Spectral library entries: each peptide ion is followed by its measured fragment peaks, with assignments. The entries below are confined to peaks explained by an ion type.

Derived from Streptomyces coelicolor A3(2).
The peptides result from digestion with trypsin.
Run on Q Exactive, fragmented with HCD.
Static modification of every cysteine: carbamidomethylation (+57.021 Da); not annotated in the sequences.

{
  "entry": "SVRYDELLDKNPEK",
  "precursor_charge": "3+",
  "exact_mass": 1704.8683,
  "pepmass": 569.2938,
  "m_z": [112.087, 129.101, 130.085, 136.075, 147.112, 159.111, 187.107, 258.143, 343.207, 355.195, 373.205, 435.195, 487.251, 621.293, 722.343, 730.367, 750.336, 863.419],
  "I": [10, 100, 44, 19, 33, 46, 10, 17, 10, 12, 44, 10, 12, 47, 13, 11, 41, 11],
  "label": ["imm R-NH3", "y1-H2O", "y1-NH3", "imm Y", "y1", "a2", "b2", "y2-H2O", "b3", "y3-H2O", "y3", "internal RYD", "y4", "b5", "a6", "y6", "b6", "b7"]
}
Confidence: secure

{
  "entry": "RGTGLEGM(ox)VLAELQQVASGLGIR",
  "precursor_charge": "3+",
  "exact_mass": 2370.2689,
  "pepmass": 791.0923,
  "m_z": [102.055, 175.117, 185.127, 201.086, 215.137, 242.148, 243.132, 345.223, 409.692, 459.228, 515.325, 515.766, 551.286, 602.359, 614.320, 671.346, 673.393, 772.460, 818.376, 889.449, 900.521, 917.448, 1011.560, 1028.579, 1030.539, 1230.608],
  "I": [14, 21, 12, 26, 13, 15, 12, 25, 22, 17, 27, 15, 12, 45, 13, 20, 100, 54, 39, 18, 46, 51, 15, 37, 21, 28],
  "label": ["imm E", "y1", "internal LA", "internal AE", "internal LE-CO", "internal LQ", "internal LE", "y3", "b8^2", "b9^2", "y5", "b10^2", "b11^2", "y6", "b6", "b7", "y7", "y8", "b8", "a9", "y9", "b9", "y10-NH3", "y10", "b10", "b12"]
}
Confidence: secure